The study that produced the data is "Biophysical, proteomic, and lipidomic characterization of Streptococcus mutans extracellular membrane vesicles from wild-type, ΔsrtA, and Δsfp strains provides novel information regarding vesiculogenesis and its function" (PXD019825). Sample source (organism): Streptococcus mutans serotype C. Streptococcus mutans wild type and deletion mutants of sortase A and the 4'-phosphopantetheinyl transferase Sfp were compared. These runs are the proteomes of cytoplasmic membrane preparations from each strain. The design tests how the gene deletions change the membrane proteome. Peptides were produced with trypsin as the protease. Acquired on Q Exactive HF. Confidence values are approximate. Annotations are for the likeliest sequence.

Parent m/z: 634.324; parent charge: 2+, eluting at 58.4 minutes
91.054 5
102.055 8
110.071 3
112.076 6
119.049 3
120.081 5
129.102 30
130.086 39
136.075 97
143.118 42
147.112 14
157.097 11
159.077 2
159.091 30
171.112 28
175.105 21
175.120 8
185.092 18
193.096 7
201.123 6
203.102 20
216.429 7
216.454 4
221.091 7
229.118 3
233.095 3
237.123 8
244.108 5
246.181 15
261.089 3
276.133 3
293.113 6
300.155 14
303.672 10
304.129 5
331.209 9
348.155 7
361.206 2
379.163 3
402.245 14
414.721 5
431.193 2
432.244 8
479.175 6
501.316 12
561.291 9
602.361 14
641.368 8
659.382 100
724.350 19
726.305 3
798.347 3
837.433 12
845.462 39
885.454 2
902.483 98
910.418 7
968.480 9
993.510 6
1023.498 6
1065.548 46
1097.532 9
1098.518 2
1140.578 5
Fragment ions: y1 175.12, y3 331.21, y4 402.25, y5 501.32, y6 602.36, y7 659.38, y8 845.46, y9 902.48, y10 1065.55, b2 203.10, y7-H2O 641.37, y8-NH3^2+ 414.72, y9-NH3 885.45, b2-H2O 185.09, b3-H2O 348.16, a2 175.11, GV-CO internal 129.10, VA-CO internal 143.12, GV internal 157.10, GT internal 159.08, VA internal 171.11, YG-CO internal 193.10, TV internal 201.12, YG internal 221.09, GW internal 244.11, Imm-Y 136.08, Imm-W 159.09
Likeliest peptide: TTYGWGTVAGVR
Confidence in the match: very high, 99%
Theoretical neutral mass: 1266.6357 Da; Intensity explained: 71%; Cleavages seen: 9 of 11; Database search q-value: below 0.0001; From protein: S1 RNA-binding domain-containing protein (IGS65_000640, A0AAX1K3U7); Position in protein: 69-80; Measured neutral mass: 1266.633 Da; Order not fixed by the main ion series: G10-V11